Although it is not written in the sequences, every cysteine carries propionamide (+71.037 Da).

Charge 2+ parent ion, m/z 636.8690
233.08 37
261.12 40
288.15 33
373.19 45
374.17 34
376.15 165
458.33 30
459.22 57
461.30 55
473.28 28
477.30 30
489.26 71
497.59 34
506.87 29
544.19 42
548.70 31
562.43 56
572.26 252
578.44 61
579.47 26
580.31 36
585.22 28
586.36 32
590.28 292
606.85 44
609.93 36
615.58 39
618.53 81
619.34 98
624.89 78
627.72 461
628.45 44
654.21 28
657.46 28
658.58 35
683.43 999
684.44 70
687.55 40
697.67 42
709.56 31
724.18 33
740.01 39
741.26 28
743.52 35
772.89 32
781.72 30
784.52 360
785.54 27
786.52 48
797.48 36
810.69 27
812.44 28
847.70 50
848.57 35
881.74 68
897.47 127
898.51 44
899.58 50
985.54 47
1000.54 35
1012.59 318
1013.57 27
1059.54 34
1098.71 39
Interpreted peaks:
288.15: y2
458.33: y4
586.36: y5
683.43: y6
784.52: y7
897.47: y8
1012.59: y9
261.12: b2
376.15: b3
489.26: b4
590.28: b5
985.54: b9
1098.71: b10
572.26: b5-H2O
797.48: b7-H2O
233.08: a2
461.30: a4
627.72: parent-H2O^2
684.44: y6 13C
785.54: y7 13C
898.51: y8 13C
1013.57: y9 13C
What it could be:
  IFDLTPQGIIR, probability 0.99
Modifications: none
Chemical formula: C59H97N15O16
Error: -0.3 ppm
Explained intensity: 67%
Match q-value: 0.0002
Precursor neutral mass: 1271.723 Da

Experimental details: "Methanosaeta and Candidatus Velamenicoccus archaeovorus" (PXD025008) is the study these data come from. Sample details: run type: fraction series; organism: Methanosaeta and Candidatus Velamenicoccus archaeovorus (enrichment culture); material: cells; medium: methanogenic medium with limonene as carbon source; extract: 10 000 S pellet (10kS cells); fraction: gel slice 04. The digest was prepared with trypsin. Run on LTQ Orbitrap Velos, fragmented with CID. Fragment m/z values are accurate only to about 0.5.